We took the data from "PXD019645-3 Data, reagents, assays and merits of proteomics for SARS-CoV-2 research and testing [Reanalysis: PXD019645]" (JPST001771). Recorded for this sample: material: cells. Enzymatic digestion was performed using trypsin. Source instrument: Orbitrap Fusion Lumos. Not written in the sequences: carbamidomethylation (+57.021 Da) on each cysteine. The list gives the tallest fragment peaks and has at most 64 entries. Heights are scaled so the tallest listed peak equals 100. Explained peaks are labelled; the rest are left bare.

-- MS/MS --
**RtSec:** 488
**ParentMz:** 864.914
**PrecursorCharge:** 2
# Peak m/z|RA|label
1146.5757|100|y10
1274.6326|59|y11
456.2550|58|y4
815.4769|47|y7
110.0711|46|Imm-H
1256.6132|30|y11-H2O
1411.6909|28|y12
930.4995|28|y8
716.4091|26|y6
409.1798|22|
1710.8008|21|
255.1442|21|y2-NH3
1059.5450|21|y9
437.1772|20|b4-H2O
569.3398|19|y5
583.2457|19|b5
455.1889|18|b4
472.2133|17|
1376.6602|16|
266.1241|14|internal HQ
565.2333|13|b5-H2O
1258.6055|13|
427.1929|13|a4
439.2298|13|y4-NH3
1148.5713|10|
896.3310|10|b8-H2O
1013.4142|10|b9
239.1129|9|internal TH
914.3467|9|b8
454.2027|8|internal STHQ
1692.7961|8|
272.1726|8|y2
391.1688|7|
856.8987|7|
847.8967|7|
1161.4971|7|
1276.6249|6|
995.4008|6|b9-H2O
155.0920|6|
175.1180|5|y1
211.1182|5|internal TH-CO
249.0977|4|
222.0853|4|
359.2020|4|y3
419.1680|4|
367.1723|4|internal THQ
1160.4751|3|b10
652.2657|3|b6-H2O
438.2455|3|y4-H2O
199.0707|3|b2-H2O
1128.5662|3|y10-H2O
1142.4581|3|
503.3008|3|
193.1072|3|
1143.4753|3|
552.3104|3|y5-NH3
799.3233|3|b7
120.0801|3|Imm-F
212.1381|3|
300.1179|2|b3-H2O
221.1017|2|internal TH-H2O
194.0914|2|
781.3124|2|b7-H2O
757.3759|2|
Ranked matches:
  ESTHQSEDVFLPSPR (confident)
Chemical formula: C74H113N21O27 | Theoretical neutral mass: 1727.8115 Da | Bonds covered: 12 of 14 | Precursor neutral mass: 1727.813 Da